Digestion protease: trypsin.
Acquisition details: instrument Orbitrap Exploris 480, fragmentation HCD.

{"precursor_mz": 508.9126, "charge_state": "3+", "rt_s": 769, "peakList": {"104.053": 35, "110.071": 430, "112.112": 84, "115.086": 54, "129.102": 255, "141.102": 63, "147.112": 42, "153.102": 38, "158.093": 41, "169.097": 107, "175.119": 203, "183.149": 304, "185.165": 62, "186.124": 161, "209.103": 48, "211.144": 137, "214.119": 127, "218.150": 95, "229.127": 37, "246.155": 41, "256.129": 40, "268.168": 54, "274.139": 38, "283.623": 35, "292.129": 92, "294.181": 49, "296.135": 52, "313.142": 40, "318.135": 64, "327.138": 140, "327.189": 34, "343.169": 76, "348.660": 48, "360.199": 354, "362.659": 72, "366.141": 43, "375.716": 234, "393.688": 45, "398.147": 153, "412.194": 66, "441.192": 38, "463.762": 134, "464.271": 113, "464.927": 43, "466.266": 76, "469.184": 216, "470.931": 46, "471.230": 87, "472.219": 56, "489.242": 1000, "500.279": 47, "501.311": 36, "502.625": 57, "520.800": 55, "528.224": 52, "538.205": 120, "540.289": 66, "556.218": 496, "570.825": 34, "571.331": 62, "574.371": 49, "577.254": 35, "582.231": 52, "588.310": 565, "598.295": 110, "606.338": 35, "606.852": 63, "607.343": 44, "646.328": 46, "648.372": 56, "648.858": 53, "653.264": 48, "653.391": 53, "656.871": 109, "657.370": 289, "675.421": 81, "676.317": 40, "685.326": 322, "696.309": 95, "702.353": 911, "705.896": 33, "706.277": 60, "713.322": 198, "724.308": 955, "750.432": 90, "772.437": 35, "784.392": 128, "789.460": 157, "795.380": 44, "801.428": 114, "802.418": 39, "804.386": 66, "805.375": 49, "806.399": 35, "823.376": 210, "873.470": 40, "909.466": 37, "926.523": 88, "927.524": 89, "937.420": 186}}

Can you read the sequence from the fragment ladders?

Precursor m/z = 508.9126, charge = 3+, neutral mass = 1523.716 Da.

y ions in order from the C-terminus, measured from water plus a proton (19.018):
y1 175.119: +156.101 = R
y2 246.155: +71.036 = A
y3 360.199: +114.044 = N
y4 489.242: +129.043 = E
y5 588.310: +99.068 = V
y6 702.353: +114.043 = N
y7 801.428: +99.075 = V
Gap from the last y ion to MH+: 723.30 = an unassigned stretch

Series: b; read from: N-terminus; start: a proton (1.007):
b? 398.147: +397.140 = an unassigned stretch
b? 469.184: +71.037 = A
b? 556.218: +87.034 = S
b? 653.264: +97.046 = P
b? 724.308: +71.044 = A
b? 823.376: +99.068 = V
b? 937.420: +114.044 = N

Reading, N- to C-terminus: <397.140>ASPAVNVENAR (unresolved stretches are given as masses).

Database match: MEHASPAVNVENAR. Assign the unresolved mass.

Gap 397.140 -> MEH (397.142)
Whole peptide: calculated 1523.715 Da, measured 1523.716.

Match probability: 99%
Explained peaks: 175.12 is y1 +R, 246.16 is y2 +A, 360.20 is y3 +N, 489.24 is y4 +E, 588.31 is y5 +V, 702.35 is y6 +N, 801.43 is y7 +V, 398.15 is b3 +MEH, 469.18 is b4 +A, 556.22 is b5 +S, 653.26 is b6 +P, 327.14 is b6²⁺, 724.31 is b7 +A, 362.66 is b7²⁺, 823.38 is b8 +V, 412.19 is b8²⁺, 937.42 is b9 +N, 158.09 is y1-NH3, 229.13 is y2-NH3, 343.17 is y3-NH3, 471.23 is y4-H2O, 472.22 is y4-NH3, 685.33 is y6-NH3, 784.39 is y7-NH3, 538.21 is b5-H2O, 318.14 is b6-H2O²⁺, 441.19 is a4, 528.22 is a5, 696.31 is a7, 795.38 is a8, 141.10 is internal PA-CO, 169.10 is internal PA, 186.12 is internal VN-CO, 209.10 is internal HA, 214.12 is internal VN, 256.13 is internal ASP, 268.17 is internal PAV, 296.14 is internal HAS, 104.05 is Imm-M, 110.07 is Imm-H